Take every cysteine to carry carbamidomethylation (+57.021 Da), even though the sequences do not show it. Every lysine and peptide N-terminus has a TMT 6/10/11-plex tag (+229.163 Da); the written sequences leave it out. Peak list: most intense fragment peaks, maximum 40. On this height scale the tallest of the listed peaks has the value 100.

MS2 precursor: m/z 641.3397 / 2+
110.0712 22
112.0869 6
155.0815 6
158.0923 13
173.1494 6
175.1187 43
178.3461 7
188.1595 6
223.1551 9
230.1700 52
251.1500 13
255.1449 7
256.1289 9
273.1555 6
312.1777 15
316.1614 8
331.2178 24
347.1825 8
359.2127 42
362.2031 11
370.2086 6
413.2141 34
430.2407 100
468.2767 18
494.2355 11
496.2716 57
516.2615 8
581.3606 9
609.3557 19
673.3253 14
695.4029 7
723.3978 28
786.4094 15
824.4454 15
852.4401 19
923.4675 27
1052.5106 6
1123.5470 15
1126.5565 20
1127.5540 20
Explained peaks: 175.12 is y1 +R, 430.24 is y4 +PGT, 673.33 is y6 +NE, 786.41 is y7 +L, 923.47 is y8 +H, 359.21 is b1 +E, 496.27 is b2 +H, 609.36 is b3 +L, 723.40 is b4 +N, 362.20 is b4(2+), 852.44 is b5 +E, 158.09 is y1-NH3, 316.16 is y3-NH3, 413.21 is y4-NH3, 331.22 is a1, 468.28 is a2, 581.36 is a3, 695.40 is a4, 824.45 is a5, 155.08 is internal PG, 223.16 is internal HL-CO, 251.15 is internal HL, 256.13 is internal PGT, 494.24 is internal HLNE, 110.07 is immonium H, 112.09 is immonium R-NH3, 230.17 is tag ion
Suggested sequence: EHLNEPGTR [99%]
Modifications: only the fixed ones
Formula: C51[13C]4H89N16[15N]O18
Mass error: -2.1 ppm
Matched intensity: 83%
Backbone bonds with an ion: 6 of 8
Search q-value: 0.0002
Source protein: Phospholipase A-2-activating protein (PLAA, Q9Y263)
Neutral mass: 1280.665 Da

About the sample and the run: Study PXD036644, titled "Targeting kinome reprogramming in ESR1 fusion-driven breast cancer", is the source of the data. The study covers Homo sapiens and Mus musculus. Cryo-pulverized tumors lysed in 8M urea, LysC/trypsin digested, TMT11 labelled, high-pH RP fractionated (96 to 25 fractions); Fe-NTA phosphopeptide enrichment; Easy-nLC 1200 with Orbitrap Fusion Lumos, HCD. The digest was prepared with trypsin. The fragments were produced by HCD.